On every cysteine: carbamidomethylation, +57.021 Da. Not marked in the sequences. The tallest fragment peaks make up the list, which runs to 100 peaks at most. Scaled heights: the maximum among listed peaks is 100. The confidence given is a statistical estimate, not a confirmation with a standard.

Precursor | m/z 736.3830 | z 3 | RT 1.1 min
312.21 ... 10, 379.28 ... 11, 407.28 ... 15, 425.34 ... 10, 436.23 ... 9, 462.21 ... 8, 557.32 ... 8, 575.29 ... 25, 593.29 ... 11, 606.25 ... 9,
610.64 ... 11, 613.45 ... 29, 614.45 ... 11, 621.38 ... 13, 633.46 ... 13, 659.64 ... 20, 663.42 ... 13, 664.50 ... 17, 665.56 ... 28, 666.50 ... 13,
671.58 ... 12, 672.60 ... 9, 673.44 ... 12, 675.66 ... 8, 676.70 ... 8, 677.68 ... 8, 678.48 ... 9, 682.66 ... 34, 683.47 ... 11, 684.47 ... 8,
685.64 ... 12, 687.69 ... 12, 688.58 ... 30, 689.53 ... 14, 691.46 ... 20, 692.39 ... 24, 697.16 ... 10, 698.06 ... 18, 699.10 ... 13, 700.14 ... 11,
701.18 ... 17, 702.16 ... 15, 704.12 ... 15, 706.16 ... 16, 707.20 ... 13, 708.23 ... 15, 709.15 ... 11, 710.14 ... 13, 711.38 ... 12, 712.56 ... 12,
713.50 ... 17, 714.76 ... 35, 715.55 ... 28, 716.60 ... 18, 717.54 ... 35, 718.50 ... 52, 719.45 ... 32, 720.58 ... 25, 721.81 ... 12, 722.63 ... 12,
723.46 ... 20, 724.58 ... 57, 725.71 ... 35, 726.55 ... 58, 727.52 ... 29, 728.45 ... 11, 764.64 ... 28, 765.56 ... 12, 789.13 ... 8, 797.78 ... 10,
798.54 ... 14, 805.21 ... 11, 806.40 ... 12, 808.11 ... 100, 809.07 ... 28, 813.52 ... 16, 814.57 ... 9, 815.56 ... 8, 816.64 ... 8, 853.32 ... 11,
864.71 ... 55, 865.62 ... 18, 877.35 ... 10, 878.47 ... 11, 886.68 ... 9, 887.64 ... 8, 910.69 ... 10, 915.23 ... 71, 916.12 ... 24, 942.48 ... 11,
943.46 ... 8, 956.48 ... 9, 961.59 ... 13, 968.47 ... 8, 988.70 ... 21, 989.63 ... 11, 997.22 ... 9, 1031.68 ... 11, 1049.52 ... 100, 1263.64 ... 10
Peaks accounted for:
* 379.28 = b4
* 462.21 = b5-H2O
* 575.29 = b6-H2O
* 593.29 = b6
* 613.45 = y5
* 614.45 = y5 isotope
* 633.46 = b12++
* 665.56 = y11++
* 688.58 = y18+++
* 698.06 = b13++
* 714.76 = y12++
* 717.54 = y19+++
* 724.58 = b14-H2O++
* 764.64 = y13++
* 808.11 = y14++
* 813.52 = y7
* 814.57 = y7 isotope
* 864.71 = y15++
* 878.47 = b9
* 915.23 = y16++
* 942.48 = y8
* 988.70 = y17++
Ranked matches:
1) GSSFTLSVVHLHEAEPEVIR (confidence 99%)
PTMs: none | Intensity explained: 33% | Backbone bonds with an ion: 12 of 19 | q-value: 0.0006 | Measured neutral mass: 2206.127 Da | Order not shown by the fragments: H10-H12, A14-E15, P16-R20

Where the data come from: Proteins were proteolysed with trypsin. The measurements were made on LTQ Orbitrap Velos. Fragment tolerance: 0.5 m/z.